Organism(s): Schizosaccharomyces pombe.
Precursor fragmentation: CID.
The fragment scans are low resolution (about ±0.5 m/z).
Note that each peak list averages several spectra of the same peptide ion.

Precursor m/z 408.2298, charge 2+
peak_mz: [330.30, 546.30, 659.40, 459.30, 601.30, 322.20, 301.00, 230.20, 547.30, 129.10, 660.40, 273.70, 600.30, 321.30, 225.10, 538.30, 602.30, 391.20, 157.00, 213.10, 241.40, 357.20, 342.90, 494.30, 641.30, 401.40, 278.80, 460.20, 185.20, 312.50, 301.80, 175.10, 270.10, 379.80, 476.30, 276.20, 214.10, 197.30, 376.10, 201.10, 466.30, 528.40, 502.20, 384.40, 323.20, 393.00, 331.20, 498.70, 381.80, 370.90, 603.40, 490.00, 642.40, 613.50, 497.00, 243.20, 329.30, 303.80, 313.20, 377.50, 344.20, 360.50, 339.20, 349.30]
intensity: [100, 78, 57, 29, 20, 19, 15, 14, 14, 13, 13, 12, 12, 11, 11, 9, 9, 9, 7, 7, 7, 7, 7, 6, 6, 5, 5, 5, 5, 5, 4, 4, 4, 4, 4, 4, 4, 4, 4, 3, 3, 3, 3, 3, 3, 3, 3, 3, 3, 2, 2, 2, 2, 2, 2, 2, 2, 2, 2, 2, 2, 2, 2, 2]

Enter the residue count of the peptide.
Residues: 7.

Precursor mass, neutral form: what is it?
The m/z less the proton mass (1.00728), all multiplied by 2, is 814.445 Da.

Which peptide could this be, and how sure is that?
1. GVLSHFR [99%]

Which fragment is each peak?
a2	129.10
y1	175.10
b3	270.10
y4++	273.70
b6++ or y5-H2O++	321.30
y2	322.20
y5++	330.30
b4-H2O	339.20
b4	357.20
y3	459.30
y3 isotope	460.20
a5	466.30
b5-H2O	476.30
b5	494.30
y4	546.30
y4 isotope	547.30
y5	659.40
y5 isotope	660.40

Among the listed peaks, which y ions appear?
y1, y2, y3, y4 and y5.

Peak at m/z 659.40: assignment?
That peak, m/z 659.40, is y5: the last 5 residues (LSHFR), charge 1+.

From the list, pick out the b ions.
b3, b4 and b5.